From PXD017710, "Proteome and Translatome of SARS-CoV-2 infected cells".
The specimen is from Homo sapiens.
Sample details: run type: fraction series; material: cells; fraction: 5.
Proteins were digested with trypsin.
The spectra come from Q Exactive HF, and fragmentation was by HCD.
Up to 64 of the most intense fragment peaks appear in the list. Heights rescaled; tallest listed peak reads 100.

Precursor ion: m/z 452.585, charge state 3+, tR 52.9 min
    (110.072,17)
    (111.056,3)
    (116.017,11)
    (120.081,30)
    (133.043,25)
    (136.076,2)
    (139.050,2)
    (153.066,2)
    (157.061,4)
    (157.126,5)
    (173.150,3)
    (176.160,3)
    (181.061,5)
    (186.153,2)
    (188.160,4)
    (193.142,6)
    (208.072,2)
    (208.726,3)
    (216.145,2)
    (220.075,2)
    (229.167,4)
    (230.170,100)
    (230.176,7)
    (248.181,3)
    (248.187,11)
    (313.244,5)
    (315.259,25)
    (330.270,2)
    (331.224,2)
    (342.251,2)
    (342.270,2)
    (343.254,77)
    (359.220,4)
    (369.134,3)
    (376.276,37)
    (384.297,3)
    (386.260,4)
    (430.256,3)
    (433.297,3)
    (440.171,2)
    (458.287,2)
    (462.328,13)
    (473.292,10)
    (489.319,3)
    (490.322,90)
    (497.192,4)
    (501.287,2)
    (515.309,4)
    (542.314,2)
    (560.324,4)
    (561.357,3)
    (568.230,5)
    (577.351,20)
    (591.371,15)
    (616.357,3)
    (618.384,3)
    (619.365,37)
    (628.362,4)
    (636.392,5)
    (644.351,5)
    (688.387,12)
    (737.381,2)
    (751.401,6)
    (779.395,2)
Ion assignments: y1 +K[TMT6plex] = 376.276; y3 +SN = 577.351; y4 +C[Carbamidomethyl] = 737.381; b1 +[TMT6plex]-L = 343.254; b2 +F = 490.322; b3 +E = 619.365; b4 +C[Carbamidomethyl] = 779.395; y2-NH3 = 473.292; y3-NH3 = 560.324; a1 = 315.259; a2 = 462.328; a3 = 591.371; a4 = 751.401; immonium F = 120.081; immonium C(cam) = 133.043; tag ion = 230.170
Possible peptides: {"[TMT6plex]-LFEC[Carbamidomethyl]SNK[TMT6plex]": "probable"}
PTMs: a TMT 6/10/11-plex tag on the N-terminus, carbamidomethylation on C4 and a TMT 6/10/11-plex tag on K7
Share of listed intensity explained: 72%
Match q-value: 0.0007
Order not fixed by the main ion series: S5-N6